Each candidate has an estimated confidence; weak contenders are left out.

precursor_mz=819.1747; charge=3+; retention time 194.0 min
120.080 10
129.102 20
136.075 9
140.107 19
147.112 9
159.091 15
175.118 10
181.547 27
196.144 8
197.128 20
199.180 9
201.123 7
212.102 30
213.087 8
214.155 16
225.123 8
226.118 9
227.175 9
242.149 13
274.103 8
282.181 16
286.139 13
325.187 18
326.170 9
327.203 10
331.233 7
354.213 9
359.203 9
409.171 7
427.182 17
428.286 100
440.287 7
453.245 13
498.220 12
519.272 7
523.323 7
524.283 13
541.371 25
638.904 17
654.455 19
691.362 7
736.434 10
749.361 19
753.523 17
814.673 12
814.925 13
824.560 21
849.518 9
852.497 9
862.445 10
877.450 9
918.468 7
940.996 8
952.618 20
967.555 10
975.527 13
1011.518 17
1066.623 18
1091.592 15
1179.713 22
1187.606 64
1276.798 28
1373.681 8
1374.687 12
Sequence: LLGGVTIAQGGVLPNIQAVLLPK(prop)K
ID confidence: 90%
PTMs: propionylation on K23 | Error: +3.5 ppm | Explained intensity: 43% | Bonds covered: 13 of 23 | Measured neutral mass: 2454.502 Da | Order not fixed by the main ion series: G3-V5, T6-G11, P14-I16
Labelled peaks: y1-H2O at 129.102; y1 at 147.112; a2 at 199.180; b2 at 227.175; internal-LPN at 325.187; internal-LGGV at 327.203; y2 at 331.233; y3 at 428.286; b5 at 440.287; internal-PNIQ at 453.245; b6-H2O at 523.323; internal-PNIQA at 524.283; y4 at 541.371; y11++ at 638.904; y5 at 654.455; y6 at 753.523; y7 at 824.560; y8 at 952.618; b11 at 967.555; b12 at 1066.623; b13 at 1179.713; y11 at 1276.798

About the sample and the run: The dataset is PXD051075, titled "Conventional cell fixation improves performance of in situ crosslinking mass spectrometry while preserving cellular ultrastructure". Species in the dataset: Escherichia coli and Homo sapiens. Conditions of this sample: strain: A549; material: cells; treatment: 4% formaldehyde fixation; dose: 1 mM labeling reagent; time: 30 min labeling; medium: Ham's F-12K with 10% FBS. The protease used was trypsin. Fragmentation: HCD; instrument: Orbitrap Eclipse.